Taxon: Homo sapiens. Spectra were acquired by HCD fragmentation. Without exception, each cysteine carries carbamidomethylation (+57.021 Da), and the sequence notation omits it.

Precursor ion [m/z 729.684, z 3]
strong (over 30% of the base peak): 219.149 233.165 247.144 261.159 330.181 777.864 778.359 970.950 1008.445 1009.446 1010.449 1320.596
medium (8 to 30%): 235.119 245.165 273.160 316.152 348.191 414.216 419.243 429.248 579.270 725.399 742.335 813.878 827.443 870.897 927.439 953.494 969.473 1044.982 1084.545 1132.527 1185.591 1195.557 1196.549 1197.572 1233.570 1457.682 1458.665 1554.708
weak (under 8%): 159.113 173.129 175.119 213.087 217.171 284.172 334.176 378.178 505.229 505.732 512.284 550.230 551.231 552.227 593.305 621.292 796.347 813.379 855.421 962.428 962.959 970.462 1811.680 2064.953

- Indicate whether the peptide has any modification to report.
  No modifications to list.

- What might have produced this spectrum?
  1. VFSLDAPHSTYNLYCPFR | near certain, 99%

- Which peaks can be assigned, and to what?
  y1+ = 175.119, y3+ = 419.243, y4+ = 579.270, y5+ = 742.335, y6+ = 855.421, y7+ = 969.473, y8+ = 1132.527, y9+ = 1233.570, y10+ = 1320.596, y11+ = 1457.682, y12+ = 1554.708, y12++ = 777.864, y13++ = 813.379, y14++ = 870.897, y15++ = 927.439, y16++ = 970.950, b2+ = 247.144, b3+ = 334.176, y16-NH3++ = 962.428, b4-H2O+ = 429.248, a2+ = 219.149, internal SLD = 316.152, internal FSL-H2O = 330.181, internal FSL = 348.191, internal NLYC = 551.231, y12++ isotope = 778.359, y13++ isotope = 813.878